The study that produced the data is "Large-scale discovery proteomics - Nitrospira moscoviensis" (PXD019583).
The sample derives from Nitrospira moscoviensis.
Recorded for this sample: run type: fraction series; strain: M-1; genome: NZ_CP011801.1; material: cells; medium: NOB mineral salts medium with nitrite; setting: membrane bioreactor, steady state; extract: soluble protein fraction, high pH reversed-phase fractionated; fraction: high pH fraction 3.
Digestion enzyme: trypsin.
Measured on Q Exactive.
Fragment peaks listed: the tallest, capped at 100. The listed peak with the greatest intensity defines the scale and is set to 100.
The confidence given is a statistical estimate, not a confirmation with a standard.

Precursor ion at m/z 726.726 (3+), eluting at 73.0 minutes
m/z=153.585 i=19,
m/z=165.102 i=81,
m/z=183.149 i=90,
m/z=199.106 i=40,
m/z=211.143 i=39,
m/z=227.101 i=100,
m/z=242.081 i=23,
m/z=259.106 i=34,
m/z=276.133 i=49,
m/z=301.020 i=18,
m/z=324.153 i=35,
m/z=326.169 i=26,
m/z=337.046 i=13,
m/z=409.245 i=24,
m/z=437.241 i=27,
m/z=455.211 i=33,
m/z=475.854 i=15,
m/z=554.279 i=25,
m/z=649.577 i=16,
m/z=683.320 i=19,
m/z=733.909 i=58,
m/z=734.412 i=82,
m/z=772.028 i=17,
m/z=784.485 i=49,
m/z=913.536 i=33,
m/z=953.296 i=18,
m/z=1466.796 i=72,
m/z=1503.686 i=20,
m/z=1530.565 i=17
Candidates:
* FQPEPIPLDEVEPAKEIVK | uncertain
Neutral mass: 2177.156 Da
Matched peaks: y7 at 784.485, y8 at 913.536, y13 at 1466.796, y13^2 at 733.909, b2 at 276.133, b2-NH3 at 259.106, internal PEP at 324.153, internal PLD at 326.169, internal PEPI at 437.241, internal PLDE at 455.211, internal PLDEV at 554.279, internal PLDEVE at 683.320, y13^2 isotope at 734.412